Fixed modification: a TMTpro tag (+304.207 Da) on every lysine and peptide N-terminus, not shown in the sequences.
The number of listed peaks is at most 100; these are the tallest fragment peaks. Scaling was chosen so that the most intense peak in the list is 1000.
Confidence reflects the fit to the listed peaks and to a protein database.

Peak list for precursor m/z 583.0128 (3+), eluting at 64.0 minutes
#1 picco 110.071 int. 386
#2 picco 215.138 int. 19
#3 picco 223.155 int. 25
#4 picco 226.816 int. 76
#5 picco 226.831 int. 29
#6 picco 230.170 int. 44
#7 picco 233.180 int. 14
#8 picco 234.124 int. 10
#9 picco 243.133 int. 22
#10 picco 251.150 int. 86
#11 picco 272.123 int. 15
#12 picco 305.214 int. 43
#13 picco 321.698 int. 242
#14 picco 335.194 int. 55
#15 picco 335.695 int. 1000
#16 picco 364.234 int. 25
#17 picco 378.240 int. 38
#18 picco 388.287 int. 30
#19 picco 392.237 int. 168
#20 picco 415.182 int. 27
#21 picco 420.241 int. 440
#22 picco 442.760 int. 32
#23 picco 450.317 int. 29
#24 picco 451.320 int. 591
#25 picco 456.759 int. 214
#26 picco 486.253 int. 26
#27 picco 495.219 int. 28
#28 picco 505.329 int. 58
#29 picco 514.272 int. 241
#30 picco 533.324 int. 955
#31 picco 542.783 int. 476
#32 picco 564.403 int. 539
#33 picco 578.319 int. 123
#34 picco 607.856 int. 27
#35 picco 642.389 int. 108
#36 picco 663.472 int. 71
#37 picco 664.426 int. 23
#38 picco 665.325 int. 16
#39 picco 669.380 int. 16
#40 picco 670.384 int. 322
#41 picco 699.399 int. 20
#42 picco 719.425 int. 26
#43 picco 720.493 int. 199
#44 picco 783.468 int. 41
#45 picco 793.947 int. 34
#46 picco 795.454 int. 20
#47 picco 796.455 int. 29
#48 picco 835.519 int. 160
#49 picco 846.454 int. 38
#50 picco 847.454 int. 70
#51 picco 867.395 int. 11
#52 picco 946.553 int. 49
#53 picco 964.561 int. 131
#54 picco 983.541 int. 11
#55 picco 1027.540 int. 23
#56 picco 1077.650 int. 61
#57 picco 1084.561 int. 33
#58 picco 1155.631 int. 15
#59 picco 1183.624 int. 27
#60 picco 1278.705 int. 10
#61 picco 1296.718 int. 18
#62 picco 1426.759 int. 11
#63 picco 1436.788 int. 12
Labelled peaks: {"immonium H": 110.071, "int. LE-28": 215.138, "int. LH-28": 223.155, "int. LE": 243.133, "int. LH": 251.150, "int. DGV": 272.123, "tag ion": 305.214, "b3(2+)": 335.695, "int. LHL": 364.234, "b4(2+)": 392.237, "int. LEDG": 415.182, "b1": 420.241, "y1": 451.320, "b5(2+)": 456.759, "int. HLED": 495.219, "a2": 505.329, "b6(2+)": 514.272, "b2": 533.324, "b7(2+)": 542.783, "y2": 564.403, "y8(2+)": 607.856, "a3": 642.389, "y3": 663.472, "b3": 670.384, "y4": 720.493, "b4": 783.468, "y5": 835.519, "y6-18": 946.553, "y6": 964.561, "b6": 1027.540, "y7": 1077.650, "b7": 1084.561, "a8": 1155.631, "b8": 1183.624, "b9-18": 1278.705, "b9": 1296.718}
First choice: DLHLEDGVIK 99%
Mods: only the fixed ones; Molecular formula: C66[13C]14H133N15[15N]4O23; Calculated monoisotopic mass: 1746.0173 Da; Precursor error: -0.4 ppm; Intensity explained: 86%; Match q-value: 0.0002; Neutral mass: 1746.017 Da; Order taken from the database: none

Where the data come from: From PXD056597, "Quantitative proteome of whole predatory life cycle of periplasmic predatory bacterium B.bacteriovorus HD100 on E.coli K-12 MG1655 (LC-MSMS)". The analysed material came from Bdellovibrio bacteriovorus HD100. Sample details: strain: HD100 and K-12 MG1655; material: cell pellet; genotype: wild type; medium: Ca/HEPES buffer. Proteins were subjected to digestion with trypsin. The instrument in this experiment was Orbitrap Fusion Lumos.